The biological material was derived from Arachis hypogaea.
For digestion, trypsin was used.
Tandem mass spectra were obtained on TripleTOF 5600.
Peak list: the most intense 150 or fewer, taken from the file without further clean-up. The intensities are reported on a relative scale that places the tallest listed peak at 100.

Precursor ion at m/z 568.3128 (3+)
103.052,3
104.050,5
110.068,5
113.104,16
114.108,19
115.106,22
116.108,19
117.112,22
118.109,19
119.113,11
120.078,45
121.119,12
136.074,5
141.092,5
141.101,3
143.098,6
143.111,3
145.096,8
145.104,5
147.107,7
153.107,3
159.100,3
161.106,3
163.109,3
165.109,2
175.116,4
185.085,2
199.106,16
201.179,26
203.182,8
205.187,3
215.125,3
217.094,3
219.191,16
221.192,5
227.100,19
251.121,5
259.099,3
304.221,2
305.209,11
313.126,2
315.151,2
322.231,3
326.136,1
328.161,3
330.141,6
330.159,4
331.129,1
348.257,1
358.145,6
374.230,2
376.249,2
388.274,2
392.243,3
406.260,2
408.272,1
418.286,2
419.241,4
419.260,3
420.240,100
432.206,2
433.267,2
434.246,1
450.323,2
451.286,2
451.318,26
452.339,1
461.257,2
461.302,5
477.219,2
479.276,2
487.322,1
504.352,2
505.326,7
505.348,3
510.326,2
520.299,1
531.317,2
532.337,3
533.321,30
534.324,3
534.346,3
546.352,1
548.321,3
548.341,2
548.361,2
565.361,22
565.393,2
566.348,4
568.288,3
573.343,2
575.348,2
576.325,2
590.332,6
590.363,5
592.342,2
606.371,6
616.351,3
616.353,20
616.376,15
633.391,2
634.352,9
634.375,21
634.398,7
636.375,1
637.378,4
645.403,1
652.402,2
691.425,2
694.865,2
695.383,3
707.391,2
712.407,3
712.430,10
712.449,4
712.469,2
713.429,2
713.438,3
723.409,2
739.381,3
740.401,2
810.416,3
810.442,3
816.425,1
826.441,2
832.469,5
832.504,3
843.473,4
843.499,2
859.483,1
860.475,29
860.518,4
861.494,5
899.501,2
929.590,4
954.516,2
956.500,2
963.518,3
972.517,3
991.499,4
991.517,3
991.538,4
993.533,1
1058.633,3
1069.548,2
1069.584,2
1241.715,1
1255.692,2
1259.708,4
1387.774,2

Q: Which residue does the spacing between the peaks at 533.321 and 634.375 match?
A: The step is 101.054; threonine (T) has residue mass 101.048 and matches it.

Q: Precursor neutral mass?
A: The expression (m/z − 1.00728) × 3 evaluates to 1701.917 Da.

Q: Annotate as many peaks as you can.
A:
451.318 → y1 +K[iTRAQ8plex]
565.361 → y2 +N
712.430 → y3 +F
843.473 → y4 +M
972.517 → y5 +E
1069.548 → y6 +P
420.240 → b1 +[iTRAQ8plex]-D
533.321 → b2 +I
634.375 → b3 +T
860.475 → b5 +PE
991.499 → b6 +M
548.341 → y2-NH3
826.441 → y4-NH3
954.516 → y5-H2O
616.353 → b3-H2O
392.243 → a1
505.326 → a2
606.371 → a3
832.469 → a5
963.518 → a6
199.106 → int TP
358.145 → int PEM
104.050 → imm(M)
113.104 → reporter
114.108 → reporter
115.106 → reporter
116.108 → reporter
117.112 → reporter
118.109 → reporter
119.113 → reporter
121.119 → reporter
534.324 → b2 isotope
713.429 → y3 isotope

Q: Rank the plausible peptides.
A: [iTRAQ8plex]-DITPEMFNK[iTRAQ8plex]
How sure: high